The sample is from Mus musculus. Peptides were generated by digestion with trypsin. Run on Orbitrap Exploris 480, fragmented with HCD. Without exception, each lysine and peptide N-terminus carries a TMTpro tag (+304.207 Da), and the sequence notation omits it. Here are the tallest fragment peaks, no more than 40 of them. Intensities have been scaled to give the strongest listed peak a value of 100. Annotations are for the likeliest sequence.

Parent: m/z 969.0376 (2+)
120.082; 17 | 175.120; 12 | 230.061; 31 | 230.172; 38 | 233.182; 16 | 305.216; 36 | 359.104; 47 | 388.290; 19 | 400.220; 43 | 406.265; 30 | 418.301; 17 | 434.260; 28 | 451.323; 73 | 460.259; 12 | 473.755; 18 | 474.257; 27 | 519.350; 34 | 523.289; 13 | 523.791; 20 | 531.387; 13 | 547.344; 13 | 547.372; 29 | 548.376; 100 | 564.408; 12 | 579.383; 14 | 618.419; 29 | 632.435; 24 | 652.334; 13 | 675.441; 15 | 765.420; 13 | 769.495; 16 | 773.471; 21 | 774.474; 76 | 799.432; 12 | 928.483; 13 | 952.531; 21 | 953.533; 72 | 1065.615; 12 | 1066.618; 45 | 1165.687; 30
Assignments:
| m/z | ion |
|---|---|
| 451.323 | y1 +K |
| 434.260 | b1 +E |
| 652.334 | b3 +MS |
| 765.420 | b4 +L |
| 928.483 | b5 +Y |
| 406.265 | a1 |
| 305.216 | whole tag |
Proposed peptide: EMSLYASLASEK [good]
PTMs: only the fixed ones
Molecular formula: C73[13C]14H143N15[15N]4O27S
Calculated monoisotopic mass: 1936.0473 Da
Matched intensity: 18%
Bonds covered: 5 of 11
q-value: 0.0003
Taxon: Mus musculus